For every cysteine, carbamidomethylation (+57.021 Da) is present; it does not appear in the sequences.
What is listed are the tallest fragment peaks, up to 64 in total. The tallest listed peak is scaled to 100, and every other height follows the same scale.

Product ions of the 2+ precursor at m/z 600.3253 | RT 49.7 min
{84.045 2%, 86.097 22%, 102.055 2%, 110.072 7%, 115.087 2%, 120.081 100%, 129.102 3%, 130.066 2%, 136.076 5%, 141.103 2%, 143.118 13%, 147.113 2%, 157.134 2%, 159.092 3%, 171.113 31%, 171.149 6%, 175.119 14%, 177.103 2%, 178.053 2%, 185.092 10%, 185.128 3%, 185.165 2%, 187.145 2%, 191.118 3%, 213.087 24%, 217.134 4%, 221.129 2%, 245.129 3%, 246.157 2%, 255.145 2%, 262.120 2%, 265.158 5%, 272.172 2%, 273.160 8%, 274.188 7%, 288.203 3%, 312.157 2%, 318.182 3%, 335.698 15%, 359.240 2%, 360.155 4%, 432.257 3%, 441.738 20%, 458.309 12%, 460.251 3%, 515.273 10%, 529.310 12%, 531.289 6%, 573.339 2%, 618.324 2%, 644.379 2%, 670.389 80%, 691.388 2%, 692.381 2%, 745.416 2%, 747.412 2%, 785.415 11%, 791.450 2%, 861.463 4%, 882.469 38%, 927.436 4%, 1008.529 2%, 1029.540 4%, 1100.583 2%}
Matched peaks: 175.119 = y(1), 246.157 = y(2), 359.240 = y(3), 458.309 = y(4), 573.339 = y(5), 670.389 = y(6), 335.698 = y(6)²⁺, 785.415 = y(7), 882.469 = y(8), 441.738 = y(8)²⁺, 1029.540 = y(9), 515.273 = y(9)²⁺, 1100.583 = y(10), 171.113 = b(2), 318.182 = b(3), 143.118 = a(2), 157.134 = int. IA-CO, 185.092 = int. PD-CO, 185.128 = int. IA, 213.087 = int. PD, 217.134 = int. FP-CO, 245.129 = int. FP, 312.157 = int. PDV, 360.155 = int. FPD, 86.097 = imm L/I, 120.081 = imm F
Suggested sequence: VAFPDPDVIAR
Estimated confidence: 0.99
Formula: C55H86N14O16; Error: +1.2 ppm; Bonds covered: 10 of 10; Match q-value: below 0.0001; Source protein: FtsK domain-containing protein (FRAAL2279, Q0RNG0); Protein positions: 660-670; Species: Frankia alni

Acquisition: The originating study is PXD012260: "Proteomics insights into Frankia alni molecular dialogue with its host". Species sampled: Frankia alni ACN14a. Sample conditions: strain: ACN14a. Proteolysis: trypsin. Measured on Q Exactive.